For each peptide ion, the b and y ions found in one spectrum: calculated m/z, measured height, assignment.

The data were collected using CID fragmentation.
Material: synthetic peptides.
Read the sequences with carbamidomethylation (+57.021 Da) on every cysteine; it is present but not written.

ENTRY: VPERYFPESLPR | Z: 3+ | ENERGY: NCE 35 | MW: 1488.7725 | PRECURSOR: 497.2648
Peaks
1) 349.695 100 y6 2+
2) 396.706 60 b6 2+
3) 698.383 59 y6
4) 792.404 48 b6
5) 647.333 42 y10 2+
6) 472.288 34 y4
7) 601.330 18 y5
8) 509.753 17 b8 2+
9) 445.232 14 b7 2+
10) 645.336 11 b5
11) 272.172 6 y2
12) 385.256 6 y3
13) 582.812 6 y9 2+
14) 553.269 5 b9 2+
15) 423.229 5 y7 2+
16) 609.811 3 b10 2+
17) 197.128 3 b2
18) 326.171 2 b3
19) 236.648 1 y4 2+
20) 175.119 1 y1
21) 1105.531 1 b9
22) 1018.499 1 b8
23) 658.338 1 b11 2+
24) 1008.515 1 y8
25) 889.457 1 b7
26) 193.132 1 y3 2+
27) 301.169 1 y5 2+

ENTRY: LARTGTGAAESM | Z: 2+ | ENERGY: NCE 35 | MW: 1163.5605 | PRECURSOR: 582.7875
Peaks
1) 508.207 100 y5
2) 508.262 100 b11 2+
3) 928.485 99 b10
4) 499.299 78 b5
5) 728.405 55 b8
6) 237.090 51 y2
7) 799.442 49 b9
8) 464.746 34 b10 2+
9) 490.727 21 y10 2+
10) 565.229 20 y6
11) 1015.517 15 b11
12) 341.230 13 b3
13) 600.346 12 b6
14) 824.345 12 y9
15) 437.170 11 y4
16) 442.277 9 b4
17) 980.447 9 y10
18) 657.368 8 b7
19) 366.133 7 y3
20) 400.225 7 b9 2+
21) 723.298 4 y8
22) 666.276 4 y7
23) 526.245 2 y11 2+
24) 364.706 2 b8 2+
25) 329.188 2 b7 2+
26) 185.128 2 b2
27) 1051.484 1 y11
28) 300.677 1 b6 2+

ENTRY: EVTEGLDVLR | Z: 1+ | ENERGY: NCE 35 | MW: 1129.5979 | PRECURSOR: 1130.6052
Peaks
1) 672.404 100 y6
2) 387.271 67 y3
3) 1001.563 48 y9
4) 502.298 10 y4
5) 801.446 10 y7
6) 902.494 9 y8
7) 516.230 7 b5
8) 744.341 6 b7
9) 843.409 6 b8
10) 615.382 5 y5
11) 956.494 1 b9
12) 459.209 1 b4
13) 629.314 1 b6

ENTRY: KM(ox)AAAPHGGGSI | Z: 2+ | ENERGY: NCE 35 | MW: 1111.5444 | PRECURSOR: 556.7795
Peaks
1) 624.310 100 y7
2) 489.249 51 b5
3) 491.232 44 b11 2+
4) 984.457 33 y11
5) 723.361 31 b7
6) 837.404 28 b9
7) 837.421 28 y10
8) 390.198 24 y5
9) 390.695 24 b8 2+
10) 447.716 21 b10 2+
11) 492.732 19 y11 2+
12) 695.347 17 y8
13) 527.257 16 y6
14) 419.205 15 b9 2+
15) 419.214 15 y10 2+
16) 766.384 13 y9
17) 418.212 11 b4
18) 362.184 8 b7 2+
19) 276.138 6 b2
20) 276.155 6 y3
21) 780.382 5 b8
22) 219.134 5 y2
23) 347.175 4 b3
24) 348.177 4 y8 2+
25) 586.302 3 b6
26) 333.177 1 y4
27) 894.425 1 b10
28) 383.696 1 y9 2+
29) 312.659 1 y7 2+
30) 264.132 1 y6 2+
31) 981.457 1 b11

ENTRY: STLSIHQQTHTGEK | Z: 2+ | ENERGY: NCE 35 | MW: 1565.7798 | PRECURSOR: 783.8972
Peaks
1) 1065.507 100 y9
2) 710.844 61 b13 2+
3) 928.448 39 y8
4) 633.315 33 y11 2+
5) 767.405 27 b7
6) 672.331 27 y6
7) 689.857 23 y12 2+
8) 533.257 21 y9 2+
9) 639.346 21 b6
10) 434.225 20 y4
11) 800.390 20 y7
12) 1133.570 20 b10
13) 571.283 16 y5
14) 895.463 16 b8
15) 1178.591 11 y10
16) 996.511 11 b9
17) 589.799 10 y10 2+
18) 1234.617 10 b11
19) 333.177 10 y3
20) 1265.623 8 y11
21) 740.381 6 y13 2+
22) 617.812 5 b11 2+
23) 389.203 5 b4
24) 646.323 5 b12 2+
25) 1291.639 4 b12
26) 502.287 3 b5
27) 448.235 3 b8 2+
28) 1378.707 3 y12
29) 1420.682 3 b13
30) 276.155 2 y2
31) 567.289 1 b10 2+
32) 302.171 1 b3
33) 384.206 1 b7 2+

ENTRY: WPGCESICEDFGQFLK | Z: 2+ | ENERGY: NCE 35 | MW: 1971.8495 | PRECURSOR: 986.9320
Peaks
1) 1143.514 100 y9
2) 739.414 87 y6
3) 1234.450 77 b10
4) 1343.630 53 y11
5) 854.441 30 y7
6) 1256.598 29 y10
7) 1689.725 22 y14
8) 592.345 20 y5
9) 1472.673 18 y12
10) 830.350 16 b7
11) 1119.423 12 b9
12) 407.265 12 y3
13) 630.234 11 b5
14) 1566.599 10 b13
15) 1381.519 8 b11
16) 1632.703 7 y13
17) 1786.777 7 y15
18) 1826.751 6 b15
19) 1713.667 5 b14
20) 535.324 5 y4
21) 501.191 4 b4
22) 341.161 4 b3
23) 1438.540 3 b12
24) 717.266 3 b6
25) 990.381 3 b8
26) 672.319 2 y11 2+
27) 816.855 1 y13 2+
28) 572.261 1 y9 2+
29) 284.139 1 b2
30) 736.840 1 y12 2+
31) 492.245 1 y8 2+

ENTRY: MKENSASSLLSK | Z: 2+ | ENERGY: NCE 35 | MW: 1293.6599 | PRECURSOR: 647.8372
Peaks
1) 1035.532 100 y10
2) 906.489 44 y9
3) 582.317 35 y11 2+
4) 705.414 20 y7
5) 634.377 20 y6
6) 1061.530 19 b10
7) 792.446 17 y8
8) 389.185 17 b3
9) 260.143 15 b2
10) 948.445 10 b9
11) 590.260 10 b5
12) 547.345 10 y5
13) 1148.562 8 b11
14) 748.329 7 b7
15) 234.145 7 y2
16) 347.229 7 y3
17) 661.297 5 b6
18) 503.228 5 b4
19) 1163.627 5 y11
20) 460.313 4 y4
21) 518.269 3 y10 2+
22) 835.361 2 b8
23) 474.726 1 b9 2+
24) 531.268 1 b10 2+
25) 331.152 1 b6 2+
26) 418.184 1 b8 2+
27) 353.211 1 y7 2+

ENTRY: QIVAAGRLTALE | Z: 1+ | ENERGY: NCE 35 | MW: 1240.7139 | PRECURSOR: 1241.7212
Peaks
1) 1094.668 100 b11
2) 981.584 21 b10
3) 696.415 17 b7
4) 901.510 9 y9
5) 830.473 8 y8
6) 1113.663 7 y11
7) 910.547 7 b9
8) 1000.579 7 y10
9) 809.499 6 b8
10) 759.436 6 y7
11) 702.414 4 y6
12) 483.293 2 b5
13) 412.255 1 b4
14) 540.314 1 b6
15) 546.313 1 y5
16) 433.229 1 y4

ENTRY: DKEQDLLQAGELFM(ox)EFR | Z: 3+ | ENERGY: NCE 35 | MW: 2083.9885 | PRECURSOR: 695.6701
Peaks
1) 745.334 100 y5
2) 670.838 79 b12 2+
3) 614.296 49 b11 2+
4) 955.946 47 b16 2+
5) 598.265 38 y4
6) 882.411 37 b15 2+
7) 858.418 33 y6
8) 622.292 30 y10 2+
9) 744.372 28 b13 2+
10) 842.425 28 b7
11) 1044.482 27 y8
12) 558.263 23 y9 2+
13) 817.890 22 b14 2+
14) 322.187 21 y2
15) 451.230 21 y3
16) 729.341 20 b6
17) 521.264 17 b9 2+
18) 1115.519 15 y9
19) 970.484 15 b8
20) 373.171 14 y5 2+
21) 373.172 14 b3
22) 429.713 13 y6 2+
23) 987.460 12 y7
24) 522.745 12 y8 2+
25) 485.746 10 b8 2+
26) 1041.521 10 b9
27) 549.775 10 b10 2+
28) 735.376 8 y12 2+
29) 616.257 7 b5
30) 1227.585 7 b11
31) 501.230 7 b4
32) 494.234 6 y7 2+
33) 1098.543 5 b10
34) 1340.669 4 b12
35) 421.716 4 b7 2+
36) 921.441 4 y15 2+
37) 856.919 3 y14 2+
38) 244.129 3 b2
39) 226.119 2 y3 2+
40) 365.174 2 b6 2+
41) 1243.578 2 y10
42) 985.488 2 y16 2+
43) 1487.738 1 b13